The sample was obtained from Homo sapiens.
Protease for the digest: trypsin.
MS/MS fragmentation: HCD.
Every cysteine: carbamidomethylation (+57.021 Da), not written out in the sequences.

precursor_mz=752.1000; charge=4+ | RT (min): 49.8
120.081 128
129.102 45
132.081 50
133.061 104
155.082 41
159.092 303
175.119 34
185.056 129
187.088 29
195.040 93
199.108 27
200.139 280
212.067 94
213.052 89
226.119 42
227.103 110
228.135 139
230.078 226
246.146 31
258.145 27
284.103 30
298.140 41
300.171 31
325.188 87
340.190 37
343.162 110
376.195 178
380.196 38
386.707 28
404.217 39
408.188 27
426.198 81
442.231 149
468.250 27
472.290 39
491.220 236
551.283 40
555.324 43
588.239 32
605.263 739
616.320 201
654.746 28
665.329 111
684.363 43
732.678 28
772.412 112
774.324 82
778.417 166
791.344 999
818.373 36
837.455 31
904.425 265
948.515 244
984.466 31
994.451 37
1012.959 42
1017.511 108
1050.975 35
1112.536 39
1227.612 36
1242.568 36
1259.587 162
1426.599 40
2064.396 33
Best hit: DNPEAAVHIFEGTHENPELIWNDNSR with an M+1 precursor (0.90)
Mods: none | Monoisotopic mass: 3003.3747 Da | Matched intensity: 55% | Precursor neutral mass: 3004.371 Da (M+1 peak)
Assignments:
120.081 imm F
159.092 imm W
175.119 y1+
199.108 internal PE-CO
212.067 b2-H2O+
213.052 b2-NH3+
227.103 internal PE
230.078 b2+
298.140 internal PEA
300.171 internal IW
340.190 internal PEL
376.195 y3+
491.220 y4+
588.239 y5-NH3+
605.263 y5+
774.324 y6-NH3+
791.344 y6+
904.425 y7+
994.451 b18++
1017.511 y8+
1050.975 b19++